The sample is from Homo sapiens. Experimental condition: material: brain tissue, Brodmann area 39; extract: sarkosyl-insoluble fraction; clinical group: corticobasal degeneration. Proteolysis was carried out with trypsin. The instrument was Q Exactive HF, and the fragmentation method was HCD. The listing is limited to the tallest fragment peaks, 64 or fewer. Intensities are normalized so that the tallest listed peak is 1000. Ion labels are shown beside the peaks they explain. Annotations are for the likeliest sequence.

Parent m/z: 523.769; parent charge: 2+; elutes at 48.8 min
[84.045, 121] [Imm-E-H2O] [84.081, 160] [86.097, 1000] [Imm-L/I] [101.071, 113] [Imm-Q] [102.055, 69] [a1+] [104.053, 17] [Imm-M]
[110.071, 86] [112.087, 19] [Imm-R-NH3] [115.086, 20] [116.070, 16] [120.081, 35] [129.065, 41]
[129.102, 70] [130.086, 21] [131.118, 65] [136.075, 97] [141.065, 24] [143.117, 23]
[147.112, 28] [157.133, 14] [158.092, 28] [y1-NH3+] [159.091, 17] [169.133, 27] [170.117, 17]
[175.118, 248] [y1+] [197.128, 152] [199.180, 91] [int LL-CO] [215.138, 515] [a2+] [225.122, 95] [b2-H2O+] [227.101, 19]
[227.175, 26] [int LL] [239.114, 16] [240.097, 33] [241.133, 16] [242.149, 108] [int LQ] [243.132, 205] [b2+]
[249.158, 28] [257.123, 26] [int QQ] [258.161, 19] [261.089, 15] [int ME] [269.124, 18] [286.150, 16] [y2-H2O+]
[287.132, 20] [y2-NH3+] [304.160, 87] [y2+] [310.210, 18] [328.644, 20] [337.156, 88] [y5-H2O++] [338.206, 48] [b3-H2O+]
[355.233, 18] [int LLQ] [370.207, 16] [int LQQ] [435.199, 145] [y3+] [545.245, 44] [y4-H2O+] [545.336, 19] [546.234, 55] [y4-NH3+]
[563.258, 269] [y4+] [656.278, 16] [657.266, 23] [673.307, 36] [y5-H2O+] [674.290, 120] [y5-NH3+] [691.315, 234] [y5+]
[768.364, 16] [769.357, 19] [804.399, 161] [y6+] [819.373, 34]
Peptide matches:
* ELLQQMER [99%]
Molecular formula: C43H75N13O15S; Calculated monoisotopic mass: 1045.5226 Da; Explained intensity: 77%; Cleavages seen: 6 of 7; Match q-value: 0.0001; Protein: Glutathione S-transferase LANCL1 (LANCL1, O43813); Protein positions: 42-49; Neutral mass: 1045.523 Da; Order not fixed by the main ion series: E1-L2